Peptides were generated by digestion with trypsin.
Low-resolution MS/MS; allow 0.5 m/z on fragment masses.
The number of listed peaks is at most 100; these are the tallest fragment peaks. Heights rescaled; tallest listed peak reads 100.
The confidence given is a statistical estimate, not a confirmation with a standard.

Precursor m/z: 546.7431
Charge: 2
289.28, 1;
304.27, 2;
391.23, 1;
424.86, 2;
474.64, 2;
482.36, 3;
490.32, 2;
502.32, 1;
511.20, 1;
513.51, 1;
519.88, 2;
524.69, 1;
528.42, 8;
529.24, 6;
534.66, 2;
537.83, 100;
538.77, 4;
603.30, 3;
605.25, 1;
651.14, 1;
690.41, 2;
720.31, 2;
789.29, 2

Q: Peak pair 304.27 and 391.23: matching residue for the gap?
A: With a residue mass of 87.03, serine (S) matches the gap of 86.96.

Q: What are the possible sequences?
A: EDKDDVSER (99%)

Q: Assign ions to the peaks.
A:
  304.27 y2
  391.23 y3
  424.86 y7²⁺
  482.36 y8²⁺
  537.83 precursor-H2O²⁺
  603.30 b5
  720.31 y6